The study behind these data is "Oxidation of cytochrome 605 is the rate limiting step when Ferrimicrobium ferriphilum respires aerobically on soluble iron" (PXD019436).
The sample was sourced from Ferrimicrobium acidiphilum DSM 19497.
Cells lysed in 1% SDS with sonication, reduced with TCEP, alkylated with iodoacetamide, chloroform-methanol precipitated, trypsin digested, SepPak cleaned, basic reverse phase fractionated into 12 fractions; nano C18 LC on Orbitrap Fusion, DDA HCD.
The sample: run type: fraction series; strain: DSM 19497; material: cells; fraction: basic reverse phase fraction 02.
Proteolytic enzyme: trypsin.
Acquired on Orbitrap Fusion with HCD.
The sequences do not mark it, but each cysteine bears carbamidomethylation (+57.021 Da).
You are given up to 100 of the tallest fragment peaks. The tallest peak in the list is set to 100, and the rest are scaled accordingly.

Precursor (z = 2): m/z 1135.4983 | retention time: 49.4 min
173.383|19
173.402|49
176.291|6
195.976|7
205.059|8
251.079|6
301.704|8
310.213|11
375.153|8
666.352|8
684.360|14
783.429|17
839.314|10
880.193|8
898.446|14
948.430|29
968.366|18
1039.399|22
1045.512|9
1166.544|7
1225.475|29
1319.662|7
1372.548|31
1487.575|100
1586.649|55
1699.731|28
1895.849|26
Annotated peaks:
mz,ion
839.314,y6+
968.366,y7+
1039.399,y8+
1225.475,y9+
1372.548,y10+
1487.575,y11+
1586.649,y12+
1699.731,y13+
1895.849,y15+
948.430,y15++
375.153,b4+
684.360,b7+
783.429,b8+
898.446,b9+
1045.512,b10+
666.352,b7-H2O+
310.213,int(PVL)
Candidate sequences: {"ASDTPVLVDFWAEW[Dioxidation]CGPCK": "85%"}
Modified residues: dioxidation on W14; Precursor error: +0.0 ppm; Share of listed intensity explained: 77%; Backbone bonds with an ion: 9 of 18; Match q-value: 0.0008; Taxon: Ferrimicrobium acidiphilum; Measured neutral mass: 2268.982 Da